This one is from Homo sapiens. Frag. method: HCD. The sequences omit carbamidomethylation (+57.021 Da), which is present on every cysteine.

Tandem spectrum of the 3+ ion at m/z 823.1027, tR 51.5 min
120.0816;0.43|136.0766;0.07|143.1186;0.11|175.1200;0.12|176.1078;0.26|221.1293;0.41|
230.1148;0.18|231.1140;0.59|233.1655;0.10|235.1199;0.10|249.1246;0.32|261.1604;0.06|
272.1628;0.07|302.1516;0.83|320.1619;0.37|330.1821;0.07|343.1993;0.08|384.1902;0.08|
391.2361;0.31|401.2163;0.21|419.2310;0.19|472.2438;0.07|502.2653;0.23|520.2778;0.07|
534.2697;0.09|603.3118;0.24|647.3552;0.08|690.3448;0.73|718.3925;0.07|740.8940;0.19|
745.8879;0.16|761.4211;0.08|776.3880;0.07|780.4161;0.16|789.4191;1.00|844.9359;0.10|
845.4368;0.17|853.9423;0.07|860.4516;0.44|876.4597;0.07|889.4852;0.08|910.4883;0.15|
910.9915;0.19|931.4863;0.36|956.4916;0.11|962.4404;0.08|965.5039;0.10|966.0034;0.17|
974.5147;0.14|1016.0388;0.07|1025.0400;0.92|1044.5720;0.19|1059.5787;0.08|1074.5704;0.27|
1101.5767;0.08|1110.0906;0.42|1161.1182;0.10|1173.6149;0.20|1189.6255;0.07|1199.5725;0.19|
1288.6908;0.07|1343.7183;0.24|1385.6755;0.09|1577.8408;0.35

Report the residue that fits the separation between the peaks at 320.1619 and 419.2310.
A gap of 99.0691 fits valine (V), residue mass 99.0684.

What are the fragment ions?
120.0816 = F immonium | 175.1200 = y1 | 221.1293 = a2 | 230.1148 = int(TQ) | 231.1140 = b2-H2O | 235.1199 = int(PH) | 249.1246 = b2 | 272.1628 = int(TAV) | 302.1516 = b3-H2O | 320.1619 = b3 | 343.1993 = int(TQL) | 384.1902 = y3-NH3 | 391.2361 = a4 | 401.2163 = y3 | 419.2310 = b4 | 472.2438 = int(TQLE) | 502.2653 = y4 | 520.2778 = b5 | 534.2697 = int(PHGLE) | 603.3118 = y5 | 647.3552 = int(PHGLEL) | 690.3448 = y6 | 740.8940 = y14^2 | 761.4211 = b7 | 780.4161 = y15-H2O^2 | 789.4191 = y7 | 844.9359 = y16-H2O^2 | 845.4368 = y16-NH3^2 | 853.9423 = y16^2 | 860.4516 = y8 | 889.4852 = b17^2 | 910.4883 = y17^2 | 910.9915 = y17^2 isotope | 931.4863 = y9 | 965.5039 = y18-H2O^2 | 966.0034 = y18-NH3^2 | 974.5147 = y18^2 | 1016.0388 = y19-H2O^2 | 1025.0400 = y19^2 | 1044.5720 = y10 | 1074.5704 = y20^2 | 1101.5767 = y21-NH3^2 | 1110.0906 = y21^2 | 1173.6149 = y11 | 1343.7183 = y13 | 1577.8408 = y15

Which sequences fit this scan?
#1 FTAVTQLEPHGLELAAVSTTPER (prob. 99%)

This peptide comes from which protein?
Nuclear receptor subfamily 2 group E member 1 (NR2E1, Q9Y466), residues 131 to 153.

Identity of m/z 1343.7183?
m/z 1343.7183, ion y13, the last 13 residues (GLELAAVSTTPER), charge 1+.

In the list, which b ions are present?
b2, b3, b4, b5, b7 and b17.